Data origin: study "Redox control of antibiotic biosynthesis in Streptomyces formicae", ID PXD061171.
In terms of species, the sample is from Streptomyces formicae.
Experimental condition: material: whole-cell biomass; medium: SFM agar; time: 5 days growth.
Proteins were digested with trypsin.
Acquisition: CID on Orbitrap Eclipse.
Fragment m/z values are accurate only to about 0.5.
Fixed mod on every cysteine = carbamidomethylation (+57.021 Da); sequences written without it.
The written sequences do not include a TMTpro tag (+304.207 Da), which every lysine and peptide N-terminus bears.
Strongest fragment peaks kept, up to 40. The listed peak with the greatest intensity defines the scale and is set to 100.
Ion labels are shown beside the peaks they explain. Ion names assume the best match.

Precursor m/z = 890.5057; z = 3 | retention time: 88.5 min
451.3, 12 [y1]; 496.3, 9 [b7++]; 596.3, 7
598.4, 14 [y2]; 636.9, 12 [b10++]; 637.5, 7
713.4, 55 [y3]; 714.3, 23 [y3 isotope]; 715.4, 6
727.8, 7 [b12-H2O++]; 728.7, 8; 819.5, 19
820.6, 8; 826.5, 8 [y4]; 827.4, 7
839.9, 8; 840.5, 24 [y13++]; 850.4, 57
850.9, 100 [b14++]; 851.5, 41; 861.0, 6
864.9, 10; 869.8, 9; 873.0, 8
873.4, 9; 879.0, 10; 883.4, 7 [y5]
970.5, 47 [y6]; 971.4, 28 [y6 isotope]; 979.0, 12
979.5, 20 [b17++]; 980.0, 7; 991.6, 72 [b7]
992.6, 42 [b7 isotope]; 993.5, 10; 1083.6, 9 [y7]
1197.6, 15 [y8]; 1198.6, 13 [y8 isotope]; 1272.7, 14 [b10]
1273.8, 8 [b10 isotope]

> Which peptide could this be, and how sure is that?
VTSTAQVPLASLNISGIDM(+15.99)K
Estimated probability: 99%
Could also be: n/a

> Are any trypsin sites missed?
No site was missed.

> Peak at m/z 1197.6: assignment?
The ion at m/z 1197.6 is y8, corresponding to the last 8 residues (NISGIDMK), charge 1+.